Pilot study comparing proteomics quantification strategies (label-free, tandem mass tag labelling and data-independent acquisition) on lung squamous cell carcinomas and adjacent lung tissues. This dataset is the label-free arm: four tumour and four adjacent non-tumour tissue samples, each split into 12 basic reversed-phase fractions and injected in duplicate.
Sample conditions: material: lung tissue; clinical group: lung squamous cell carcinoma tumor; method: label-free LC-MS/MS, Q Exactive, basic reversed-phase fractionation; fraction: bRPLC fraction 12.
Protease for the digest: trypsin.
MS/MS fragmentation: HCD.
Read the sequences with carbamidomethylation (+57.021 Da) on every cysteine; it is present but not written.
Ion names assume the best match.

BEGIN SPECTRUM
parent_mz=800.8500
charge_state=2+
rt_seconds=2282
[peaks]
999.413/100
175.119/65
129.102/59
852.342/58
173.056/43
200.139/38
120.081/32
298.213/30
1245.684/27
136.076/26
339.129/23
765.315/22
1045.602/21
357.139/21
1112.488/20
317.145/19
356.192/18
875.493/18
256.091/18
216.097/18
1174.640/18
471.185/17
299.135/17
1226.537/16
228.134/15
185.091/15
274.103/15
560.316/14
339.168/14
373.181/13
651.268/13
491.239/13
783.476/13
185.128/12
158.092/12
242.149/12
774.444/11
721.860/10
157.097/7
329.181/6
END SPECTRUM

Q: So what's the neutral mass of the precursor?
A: 1599.685 Da, from (m/z − 1.00728) × 2.

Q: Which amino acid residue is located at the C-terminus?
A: It is arginine (R).

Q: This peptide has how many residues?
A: Its length is 13 residues.

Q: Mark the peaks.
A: 175.12 -> y1 +R, 491.24 -> y4 +GCV, 651.27 -> y5 +C, 765.32 -> y6 +N, 852.34 -> y7 +S, 999.41 -> y8 +F, 1112.49 -> y9 +I, 1226.54 -> y10 +N, 173.06 -> b1 +[Carbamyl]-E, 274.10 -> b2 +T, 158.09 -> y1-NH3, 256.09 -> b2-H2O, 357.14 -> b3-H2O, 471.19 -> b4-H2O, 200.14 -> int NI-CO, 216.10 -> int TN, 228.13 -> int NI, 299.14 -> int TTN-H2O, 317.15 -> int TTN, 329.18 -> int TNI, 120.08 -> imm. F

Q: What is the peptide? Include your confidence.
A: [Carbamyl]-ETTNIFSNCGCVR 0.99

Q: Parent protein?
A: Ataxin-10 (ATXN10, Q9UBB4), residues 346 to 358.

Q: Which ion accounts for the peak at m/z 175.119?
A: The signal at m/z 175.119 is annotated y1: the last residue (R), charge 1+.

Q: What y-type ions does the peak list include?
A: y1, y4, y5, y6, y7, y8, y9 and y10.